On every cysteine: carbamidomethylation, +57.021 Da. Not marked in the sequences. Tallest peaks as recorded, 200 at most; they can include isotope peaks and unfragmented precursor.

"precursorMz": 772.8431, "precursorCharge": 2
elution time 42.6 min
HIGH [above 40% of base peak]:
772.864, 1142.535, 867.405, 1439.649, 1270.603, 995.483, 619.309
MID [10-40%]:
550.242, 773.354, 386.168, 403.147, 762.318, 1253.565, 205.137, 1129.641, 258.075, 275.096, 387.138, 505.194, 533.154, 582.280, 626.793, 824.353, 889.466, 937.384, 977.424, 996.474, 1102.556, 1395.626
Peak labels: b3 at 403.147; y5 at 619.309; y10-H2O^2+ at 626.793; y7 at 867.405; y8 at 995.483; y9 at 1142.535; y10-NH3 at 1253.565; y10 at 1270.603
Sequences that fit: {"CNQFQFTCLNGR": 0.90}
Mass error: +3.6 ppm; Share of listed intensity explained: 43%; Backbone bonds with an ion: 5 of 11; From protein: Low-density lipoprotein receptor-related protein 2 (Lrp2, A2ARV4); Protein's organism: Mus musculus; Measured neutral mass: 1543.672 Da; Residues the ladder does not order: C1-N2, F6-T7, C8-R12

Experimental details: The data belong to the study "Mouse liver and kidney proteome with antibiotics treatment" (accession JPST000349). Source species: Mus musculus. Protease for the digest: trypsin. The spectra were recorded on TripleTOF 5600.